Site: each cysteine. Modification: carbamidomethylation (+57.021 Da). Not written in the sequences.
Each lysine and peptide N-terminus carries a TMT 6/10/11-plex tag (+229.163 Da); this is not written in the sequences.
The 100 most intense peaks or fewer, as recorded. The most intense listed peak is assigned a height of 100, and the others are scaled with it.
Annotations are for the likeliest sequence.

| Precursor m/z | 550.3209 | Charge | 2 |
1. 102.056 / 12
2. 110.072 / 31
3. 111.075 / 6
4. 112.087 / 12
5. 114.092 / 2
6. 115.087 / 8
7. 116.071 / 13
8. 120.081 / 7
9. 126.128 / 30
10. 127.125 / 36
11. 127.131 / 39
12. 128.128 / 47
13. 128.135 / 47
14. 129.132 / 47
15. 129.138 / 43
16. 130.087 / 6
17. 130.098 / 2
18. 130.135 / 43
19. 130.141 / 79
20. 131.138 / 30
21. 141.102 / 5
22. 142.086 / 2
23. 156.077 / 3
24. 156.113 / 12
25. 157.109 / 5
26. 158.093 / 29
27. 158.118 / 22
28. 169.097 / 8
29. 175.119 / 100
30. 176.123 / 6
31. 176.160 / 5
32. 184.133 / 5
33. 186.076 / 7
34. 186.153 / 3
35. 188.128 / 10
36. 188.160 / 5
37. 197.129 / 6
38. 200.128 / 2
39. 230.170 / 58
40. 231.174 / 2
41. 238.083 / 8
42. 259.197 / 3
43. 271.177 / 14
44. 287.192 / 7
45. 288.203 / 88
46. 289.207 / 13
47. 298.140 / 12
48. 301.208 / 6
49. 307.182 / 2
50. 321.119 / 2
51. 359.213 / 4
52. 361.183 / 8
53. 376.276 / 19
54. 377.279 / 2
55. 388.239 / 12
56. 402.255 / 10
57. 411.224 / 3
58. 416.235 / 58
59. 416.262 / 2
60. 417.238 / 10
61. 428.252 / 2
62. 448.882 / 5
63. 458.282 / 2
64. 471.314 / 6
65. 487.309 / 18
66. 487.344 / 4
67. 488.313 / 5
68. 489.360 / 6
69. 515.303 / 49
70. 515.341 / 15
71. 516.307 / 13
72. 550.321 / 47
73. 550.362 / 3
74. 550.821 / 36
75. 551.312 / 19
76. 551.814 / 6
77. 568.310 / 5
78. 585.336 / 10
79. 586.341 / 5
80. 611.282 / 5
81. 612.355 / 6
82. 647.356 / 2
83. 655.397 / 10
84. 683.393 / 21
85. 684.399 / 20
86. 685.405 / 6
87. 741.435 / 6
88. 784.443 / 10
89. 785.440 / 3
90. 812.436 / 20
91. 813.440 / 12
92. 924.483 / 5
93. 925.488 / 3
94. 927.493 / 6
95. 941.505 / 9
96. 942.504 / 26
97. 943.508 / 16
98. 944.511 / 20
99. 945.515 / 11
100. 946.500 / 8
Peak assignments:
175.119,y1
288.203,y2
130.141,reporter ion
230.170,tag ion
416.235,b2
515.303,b3
129.132,reporter ion
550.321,p^2
128.128,reporter ion
128.135,reporter ion
129.138,reporter ion
130.135,reporter ion
127.131,reporter ion
127.125,reporter ion
550.821,p^2 isotope
131.138,reporter ion
126.128,reporter ion
158.093,y1-NH3
683.393,b5
812.436,b6
487.309,a3
271.177,y2-NH3
516.307,b3 isotope
289.207,y2 isotope
388.239,a2
813.440,b6 isotope
298.140,int(PAE)
102.056,E immonium
112.087,R-NH3 immonium
784.443,a6
655.397,a5
417.238,b2 isotope
585.336,y5
169.097,int(PA)
287.192,b1
197.129,int(VP)
176.123,y1 isotope
612.355,b4
141.102,int(PA-CO)
157.109,y1-H2O
488.313,a3 isotope
586.341,y5 isotope
568.310,y5-NH3
259.197,a1
411.224,int(PAEL)
785.440,a6 isotope
231.174,tag ion isotope
Top candidate: GEVPAELR (prob. 99%)
Molecular formula: C45[13C]4H83N12[15N]O15 | Mass error: +3.3 ppm | Cleavages seen: 7 of 7 | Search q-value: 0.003 | From protein: NSFL1 cofactor p47 (Nsfl1c, Q9CZ44) | Precursor neutral mass: 1098.627 Da | Order not shown by the fragments: none

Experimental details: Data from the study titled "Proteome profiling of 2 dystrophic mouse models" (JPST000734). Organism of origin: Mus musculus. Conditions of this sample: strain: C57BL/6 background; material: tibialis anterior muscle; health: mixed: healthy and Duchenne muscular dystrophy models; time: 16 weeks of age; multiplexed genotypes: wild type, mdx, mdx52 (3 mice each); fraction: IEF fraction 41. Digested with trypsin. Which instrument and fragmentation? Q Exactive and HCD.